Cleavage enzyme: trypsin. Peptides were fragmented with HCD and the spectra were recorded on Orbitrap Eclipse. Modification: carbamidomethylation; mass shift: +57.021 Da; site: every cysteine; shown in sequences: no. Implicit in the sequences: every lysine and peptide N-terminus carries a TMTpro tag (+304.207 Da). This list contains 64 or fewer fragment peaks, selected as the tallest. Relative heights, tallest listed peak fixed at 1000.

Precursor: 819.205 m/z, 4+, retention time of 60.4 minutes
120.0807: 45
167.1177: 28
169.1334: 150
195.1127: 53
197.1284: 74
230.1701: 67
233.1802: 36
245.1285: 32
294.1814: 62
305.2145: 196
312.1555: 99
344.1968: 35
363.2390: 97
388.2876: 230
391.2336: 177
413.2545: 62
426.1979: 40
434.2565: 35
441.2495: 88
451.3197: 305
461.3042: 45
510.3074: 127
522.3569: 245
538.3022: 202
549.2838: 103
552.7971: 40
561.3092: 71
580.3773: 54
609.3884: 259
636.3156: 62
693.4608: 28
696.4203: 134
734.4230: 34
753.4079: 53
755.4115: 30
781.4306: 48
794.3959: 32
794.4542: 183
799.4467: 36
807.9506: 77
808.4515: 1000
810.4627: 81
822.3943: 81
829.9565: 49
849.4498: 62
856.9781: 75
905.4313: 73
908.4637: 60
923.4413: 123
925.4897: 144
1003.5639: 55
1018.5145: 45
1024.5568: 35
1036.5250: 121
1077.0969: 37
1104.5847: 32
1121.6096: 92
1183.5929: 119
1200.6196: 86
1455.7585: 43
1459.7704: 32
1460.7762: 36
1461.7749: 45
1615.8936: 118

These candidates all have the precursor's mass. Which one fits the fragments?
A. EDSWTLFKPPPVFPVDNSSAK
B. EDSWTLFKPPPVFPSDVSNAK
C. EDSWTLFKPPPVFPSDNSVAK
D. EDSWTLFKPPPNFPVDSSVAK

(A)
The matched b and y ions number 23 for A, 19 for B, 19 for C and 14 for D.

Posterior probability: 0.99
Fragment ions:
- imm. F, 120.0807
- internal PP-CO, 167.1177
- internal PV-CO, 169.1334
- internal PP, 195.1127
- internal PV, 197.1284
- internal FP, 245.1285
- internal PPV, 294.1814
- whole tag, 305.2145
- internal PVD, 312.1555
- internal PVF, 344.1968
- internal PPPV, 391.2336
- internal PVDN, 426.1979
- b1, 434.2565
- internal PPVF, 441.2495
- y1, 451.3197
- y2, 522.3569
- internal PPPVF, 538.3022
- b2, 549.2838
- y8-NH3++, 552.7971
- y8++, 561.3092
- internal FK, 580.3773
- y3, 609.3884
- b3, 636.3156
- internal LFK, 693.4608
- y4, 696.4203
- y12++, 781.4306
- a4, 794.3959
- b8-H2O++, 799.4467
- b8++, 808.4515
- y5, 810.4627
- b4, 822.3943
- y13++, 829.9565
- b9++, 856.9781
- b5-H2O, 905.4313
- y6-NH3, 908.4637
- b5, 923.4413
- y6, 925.4897
- b12++, 1003.5639
- b6-H2O, 1018.5145
- y7, 1024.5568
- b6, 1036.5250
- b13++, 1077.0969
- y8-NH3, 1104.5847
- y8, 1121.6096
- b7, 1183.5929
- b8, 1615.8936